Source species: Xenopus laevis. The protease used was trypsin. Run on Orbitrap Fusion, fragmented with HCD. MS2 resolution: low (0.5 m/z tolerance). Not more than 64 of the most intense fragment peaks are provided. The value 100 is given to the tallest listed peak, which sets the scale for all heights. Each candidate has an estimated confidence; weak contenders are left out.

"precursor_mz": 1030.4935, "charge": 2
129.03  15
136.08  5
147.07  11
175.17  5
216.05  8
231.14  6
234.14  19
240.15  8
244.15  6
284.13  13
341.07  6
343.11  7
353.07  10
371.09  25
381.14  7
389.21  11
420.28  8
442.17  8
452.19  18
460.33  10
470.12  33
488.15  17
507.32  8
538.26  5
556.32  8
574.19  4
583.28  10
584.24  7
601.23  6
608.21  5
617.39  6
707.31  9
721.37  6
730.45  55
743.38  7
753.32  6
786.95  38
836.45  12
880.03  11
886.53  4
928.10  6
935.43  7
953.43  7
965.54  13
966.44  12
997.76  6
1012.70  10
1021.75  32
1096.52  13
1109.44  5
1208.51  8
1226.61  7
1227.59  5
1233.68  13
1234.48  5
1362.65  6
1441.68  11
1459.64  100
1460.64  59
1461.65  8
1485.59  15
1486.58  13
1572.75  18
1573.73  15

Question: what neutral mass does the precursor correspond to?
In daltons, 2058.972, from (m/z − 1.00728) × 2.

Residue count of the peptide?
The peptide is 19 residues long.

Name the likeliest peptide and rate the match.
#1 ETASVLPEHMEESLSSVSK [0.99]

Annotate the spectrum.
{"y1 +K": 147.07, "y2 +S": 234.14, "y4 +SV": 420.28, "y5 +S": 507.32, "y7 +SL": 707.31, "y8 +E": 836.45, "y9 +E": 965.54, "y10 +M": 1096.52, "y11 +H": 1233.68, "y11++": 617.39, "y12 +E": 1362.65, "y13 +P": 1459.64, "y13++": 730.45, "y14 +L": 1572.75, "y14++": 786.95, "y16++ +SV": 880.03, "b2 +ET": 231.14, "b4 +AS": 389.21, "b5 +V": 488.15, "b6 +L": 601.23, "y1-H2O": 129.03, "y2-H2O": 216.05, "y13-H2O": 1441.68, "b3-H2O": 284.13, "b4-H2O": 371.09, "b5-H2O": 470.12, "b6-H2O": 583.28, "a5": 460.33, "precursor-H2O++": 1021.75, "y11 isotope": 1234.48, "y13 isotope": 1460.64, "y14 isotope": 1573.73}

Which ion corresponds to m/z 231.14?
m/z: 231.14 | Ion: b2 | Description: the first 2 residues (ET), charge 1+

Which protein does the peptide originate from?
Nuclear pore complex protein Nup133 (XELAEV_18018579mg, A0A974DD84), residues 467 to 485.

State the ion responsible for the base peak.
Peak at m/z 1459.64, assigned y13: the last 13 residues (PEHMEESLSSVSK), charge 1+.

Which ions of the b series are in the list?
b2, b4, b5 and b6.